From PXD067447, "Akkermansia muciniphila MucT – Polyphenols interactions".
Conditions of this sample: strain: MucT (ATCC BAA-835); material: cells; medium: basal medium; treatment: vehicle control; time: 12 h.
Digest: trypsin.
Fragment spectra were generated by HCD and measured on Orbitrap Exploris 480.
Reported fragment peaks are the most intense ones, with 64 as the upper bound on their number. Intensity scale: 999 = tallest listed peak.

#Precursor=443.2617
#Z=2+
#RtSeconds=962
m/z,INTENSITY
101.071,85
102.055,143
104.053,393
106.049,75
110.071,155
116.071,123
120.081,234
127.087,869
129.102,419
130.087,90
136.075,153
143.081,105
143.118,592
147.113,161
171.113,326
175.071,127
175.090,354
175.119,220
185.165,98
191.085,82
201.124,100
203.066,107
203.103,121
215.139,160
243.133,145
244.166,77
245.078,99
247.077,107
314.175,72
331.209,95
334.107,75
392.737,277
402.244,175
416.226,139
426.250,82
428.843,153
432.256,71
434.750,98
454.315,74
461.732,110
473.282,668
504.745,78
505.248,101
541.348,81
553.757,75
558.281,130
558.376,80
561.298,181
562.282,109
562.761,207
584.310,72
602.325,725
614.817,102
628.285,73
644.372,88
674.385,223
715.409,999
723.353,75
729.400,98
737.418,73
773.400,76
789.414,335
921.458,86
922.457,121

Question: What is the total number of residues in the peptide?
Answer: A total of 9 residues.

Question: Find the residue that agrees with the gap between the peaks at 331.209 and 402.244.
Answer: They sit 71.035 apart, and that matches alanine (A) (residue mass 71.037).

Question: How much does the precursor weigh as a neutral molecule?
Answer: 884.509 Da, obtained as 2 × (m/z − 1.00728).

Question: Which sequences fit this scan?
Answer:
#1 AVLEAAGVR - 0.99

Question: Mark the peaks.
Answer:
715.41  y7
602.33  y6
473.28  y5
143.12  a2
171.11  b2
175.12  y1
402.24  y4
102.06  immonium E
434.75  p-NH3++
331.21  y3
584.31  y6-H2O
Apparently also in the isolation window: AMDSMDLEREK, charge 3, m/z 442.20; its peaks: y1 147.11, y3 432.26, y4 561.30, y5 674.39, y6 789.41